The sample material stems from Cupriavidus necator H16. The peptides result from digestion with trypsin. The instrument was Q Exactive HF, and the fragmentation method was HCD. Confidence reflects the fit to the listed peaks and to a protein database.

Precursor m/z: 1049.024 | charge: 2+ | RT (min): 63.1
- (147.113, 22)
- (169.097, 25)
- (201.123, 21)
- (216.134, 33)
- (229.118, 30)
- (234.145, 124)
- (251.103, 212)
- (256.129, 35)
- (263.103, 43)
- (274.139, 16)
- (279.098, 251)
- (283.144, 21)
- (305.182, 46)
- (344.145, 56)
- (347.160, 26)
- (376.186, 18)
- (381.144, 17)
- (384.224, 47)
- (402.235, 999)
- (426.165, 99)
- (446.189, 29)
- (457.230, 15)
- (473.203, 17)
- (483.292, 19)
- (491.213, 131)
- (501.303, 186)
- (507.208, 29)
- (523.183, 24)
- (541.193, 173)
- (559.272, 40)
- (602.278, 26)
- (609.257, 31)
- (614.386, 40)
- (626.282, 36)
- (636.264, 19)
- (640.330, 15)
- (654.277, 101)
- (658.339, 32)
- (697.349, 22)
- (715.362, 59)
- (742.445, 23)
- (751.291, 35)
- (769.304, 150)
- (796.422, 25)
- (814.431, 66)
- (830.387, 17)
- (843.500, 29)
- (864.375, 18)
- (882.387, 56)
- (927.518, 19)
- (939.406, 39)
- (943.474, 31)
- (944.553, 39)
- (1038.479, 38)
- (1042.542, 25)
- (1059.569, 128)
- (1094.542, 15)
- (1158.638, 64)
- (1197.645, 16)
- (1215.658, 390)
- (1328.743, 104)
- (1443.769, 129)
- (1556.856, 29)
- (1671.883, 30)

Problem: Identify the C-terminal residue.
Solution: K (lysine).

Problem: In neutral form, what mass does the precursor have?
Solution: Neutral mass = 2 × (m/z − 1.00728) = 2096.033 Da.

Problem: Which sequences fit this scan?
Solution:
- DYFDLDIGVDTTQIVPASK (0.99)

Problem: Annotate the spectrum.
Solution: 147.113: y1 | 234.145: y2 | 305.182: y3 | 402.235: y4 | 501.303: y5 | 614.386: y6 | 742.445: y7 | 843.500: y8 | 1059.569: y10 | 1158.638: y11 | 1215.658: y12 | 1328.743: y13 | 1443.769: y14 | 1556.856: y15 | 1671.883: y16 | 279.098: b2 | 426.165: b3 | 541.193: b4 | 654.277: b5 | 769.304: b6 | 882.387: b7 | 939.406: b8 | 1038.479: b9 | 216.134: y2-H2O | 384.224: y4-H2O | 483.292: y5-H2O | 927.518: y9-NH3 | 1042.542: y10-NH3 | 1197.645: y12-H2O | 523.183: b4-H2O | 636.264: b5-H2O | 751.291: b6-H2O | 864.375: b7-H2O | 251.103: a2 | 626.282: a5 | 169.097: int. PA | 201.123: int. DL-CO | 229.118: int. DL | 256.129: int. PAS | 263.103: int. FD | 344.145: int. DLD | 376.186: int. FDL | 446.189: int. DTTQ | 457.230: int. DLDI | 491.213: int. FDLD

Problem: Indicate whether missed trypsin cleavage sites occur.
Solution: Zero missed sites.